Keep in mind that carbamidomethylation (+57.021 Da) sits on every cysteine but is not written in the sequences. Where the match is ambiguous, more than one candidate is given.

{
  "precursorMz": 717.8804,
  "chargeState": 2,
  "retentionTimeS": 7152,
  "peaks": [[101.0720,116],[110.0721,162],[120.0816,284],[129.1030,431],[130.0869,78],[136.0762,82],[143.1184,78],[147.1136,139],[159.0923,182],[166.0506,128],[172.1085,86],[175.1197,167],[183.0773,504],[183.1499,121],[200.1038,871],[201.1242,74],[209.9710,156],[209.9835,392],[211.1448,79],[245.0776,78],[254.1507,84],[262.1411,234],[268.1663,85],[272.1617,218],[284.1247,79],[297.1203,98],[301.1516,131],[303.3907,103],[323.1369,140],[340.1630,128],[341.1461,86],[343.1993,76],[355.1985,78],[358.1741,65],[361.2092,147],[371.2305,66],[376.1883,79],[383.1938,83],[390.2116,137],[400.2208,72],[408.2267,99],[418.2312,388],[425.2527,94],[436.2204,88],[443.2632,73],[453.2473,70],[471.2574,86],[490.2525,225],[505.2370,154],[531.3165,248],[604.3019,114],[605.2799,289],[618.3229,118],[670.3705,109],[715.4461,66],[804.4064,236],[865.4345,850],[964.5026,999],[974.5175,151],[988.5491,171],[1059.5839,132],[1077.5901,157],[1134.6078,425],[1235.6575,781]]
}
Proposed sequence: AQTGIVFLDEVDK
Match confidence: 0.99
Could also be: n/a
Modified residues: none
Theoretical neutral mass: 1433.7402 Da
Precursor mass error: +4.2 ppm
Protein match: Caseinolytic protease chaperone subunit, isoform C (ClpX, A0A0B4LID7)
Residues the ladder does not order: A1-Q2, F7-L8
Interpreted peaks: immonium Q (101.0720) | immonium F (120.0816) | y1-H2O (129.1030) | y1-NH3 (130.0869) | y1 (147.1136) | a2 (172.1085) | b2-NH3 (183.0773) | b2 (200.1038) | internal DE (245.0776) | internal TGI-H2O (254.1507) | y2 (262.1411) | internal TGI (272.1617) | b3-NH3 (284.1247) | b3 (301.1516) | b4-H2O (340.1630) | b4-NH3 (341.1461) | y3-H2O (343.1993) | b4 (358.1741) | y3 (361.2092) | internal TGIV (371.2305) | internal FLD (376.1883) | internal QTGI (400.2208) | a5 (443.2632) | b5-H2O (453.2473) | b5 (471.2574) | y4 (490.2525) | y5 (605.2799) | y7 (865.4345) | y8 (964.5026) | y9-H2O (1059.5839) | y9 (1077.5901) | y10 (1134.6078) | y11 (1235.6575)

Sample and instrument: This sample is of Drosophila melanogaster origin. Digest: trypsin. Fragmentation technique: HCD.